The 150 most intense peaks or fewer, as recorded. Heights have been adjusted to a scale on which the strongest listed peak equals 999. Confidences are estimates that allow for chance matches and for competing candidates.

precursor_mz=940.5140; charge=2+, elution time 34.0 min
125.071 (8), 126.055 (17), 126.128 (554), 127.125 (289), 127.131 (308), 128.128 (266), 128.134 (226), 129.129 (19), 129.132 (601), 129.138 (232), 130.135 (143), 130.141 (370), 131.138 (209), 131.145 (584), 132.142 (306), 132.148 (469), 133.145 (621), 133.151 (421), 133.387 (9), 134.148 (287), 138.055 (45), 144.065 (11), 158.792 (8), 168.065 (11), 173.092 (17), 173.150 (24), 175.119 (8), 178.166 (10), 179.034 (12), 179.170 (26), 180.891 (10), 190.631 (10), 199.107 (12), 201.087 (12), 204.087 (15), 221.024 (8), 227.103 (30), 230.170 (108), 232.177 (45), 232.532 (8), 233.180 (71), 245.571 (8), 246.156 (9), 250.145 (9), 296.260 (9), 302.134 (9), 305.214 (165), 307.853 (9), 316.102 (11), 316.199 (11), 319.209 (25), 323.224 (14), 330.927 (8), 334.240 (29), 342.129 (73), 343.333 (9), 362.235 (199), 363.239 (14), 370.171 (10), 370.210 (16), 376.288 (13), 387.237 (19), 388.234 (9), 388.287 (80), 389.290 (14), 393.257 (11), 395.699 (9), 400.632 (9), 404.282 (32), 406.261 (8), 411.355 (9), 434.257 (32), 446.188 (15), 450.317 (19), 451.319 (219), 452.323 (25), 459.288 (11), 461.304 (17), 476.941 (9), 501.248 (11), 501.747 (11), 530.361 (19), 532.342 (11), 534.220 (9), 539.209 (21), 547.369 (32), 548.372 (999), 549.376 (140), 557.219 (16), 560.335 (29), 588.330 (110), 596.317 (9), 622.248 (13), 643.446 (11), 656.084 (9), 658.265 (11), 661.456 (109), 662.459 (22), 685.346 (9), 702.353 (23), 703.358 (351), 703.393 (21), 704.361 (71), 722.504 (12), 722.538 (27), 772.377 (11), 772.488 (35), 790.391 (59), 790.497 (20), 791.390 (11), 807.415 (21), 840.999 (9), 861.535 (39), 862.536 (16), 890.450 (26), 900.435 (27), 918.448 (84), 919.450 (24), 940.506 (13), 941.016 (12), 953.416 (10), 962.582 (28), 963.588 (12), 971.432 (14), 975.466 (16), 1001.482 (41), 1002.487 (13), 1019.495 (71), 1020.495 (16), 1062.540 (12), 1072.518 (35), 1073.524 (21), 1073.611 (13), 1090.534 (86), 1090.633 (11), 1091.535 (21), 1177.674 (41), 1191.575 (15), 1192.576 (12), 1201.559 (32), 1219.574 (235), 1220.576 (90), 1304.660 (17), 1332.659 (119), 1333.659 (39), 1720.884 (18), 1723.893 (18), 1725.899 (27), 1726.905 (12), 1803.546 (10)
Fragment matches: 548.372 (y2+); 133.145 (reporter); 129.132 (reporter); 131.145 (reporter); 126.128 (reporter); 132.148 (reporter); 133.151 (reporter); 130.141 (reporter); 703.358 (b4+); 127.131 (reporter); 132.142 (reporter); 127.125 (reporter); 134.148 (reporter); 128.128 (reporter); 1219.574 (b9+); 129.138 (reporter); 128.134 (reporter); 451.319 (y1+); 131.138 (reporter); 362.235 (b1+); 305.214 (whole tag); 130.135 (reporter); 549.376 (y2+ isotope); 1332.659 (b10+); 588.330 (b3+); 661.456 (y3+); 1220.576 (b9+ isotope); 1090.534 (b8+); 918.448 (b6+); 342.129 (int PED); 1019.495 (b7+); 704.361 (b4+ isotope); 790.391 (b5+); 1001.482 (b7-H2O+); 1177.674 (y8+); 861.535 (y5+); 1333.659 (b10+ isotope); 772.488 (y4-H2O+); 1072.518 (b8-H2O+); 1201.559 (b9-H2O+); 227.103 (int PE); 560.335 (a3+); 334.240 (a1+); 962.582 (y6+); 900.435 (b6-H2O+); 890.450 (a6+); 452.323 (y1+ isotope); 919.450 (b6+ isotope); 662.459 (y3+ isotope); 1091.535 (b8+ isotope); 1073.524 (b8-H2O+ isotope); 790.497 (y4+); 129.129 (reporter); 530.361 (y2-H2O+); 1304.660 (a10+); 173.092 (int TA); 557.219 (int PEDSQ); 1020.495 (b7+ isotope); 862.536 (y5+ isotope); 1191.575 (a9+); 363.239 (b1+ isotope); 1073.611 (y7-NH3+); 1002.487 (b7-H2O+ isotope); 201.087 (int AE); 199.107 (int PE-CO); 1062.540 (a8+); 963.588 (y6+ isotope); 1192.576 (a9+ isotope); 772.377 (b5-H2O+); 791.390 (b5+ isotope); 459.288 (b2+); 658.265 (int PEDSQT); 1090.633 (y7+); 643.446 (y3-H2O+); 685.346 (b4-H2O+); 302.134 (int TAE)
Top hit: (tmtpro)-GPEDSQTAELPK(tmtpro)
P(correct): 99%
Elemental formula: C69[13C]14H136N16[15N]4O28; Matched intensity: 88%; Bond coverage: 11 of 11; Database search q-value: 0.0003; From protein: Zinc transporter ZIP12 (Slc39a12, A0ABK0LAK9); Stretches of unproven order: none

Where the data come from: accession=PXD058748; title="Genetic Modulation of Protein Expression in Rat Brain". The sample was taken from Rattus norvegicus. Conditions of this sample: material: whole brain. Digestion protease: trypsin. The spectra come from Orbitrap Fusion, and fragmentation was by HCD.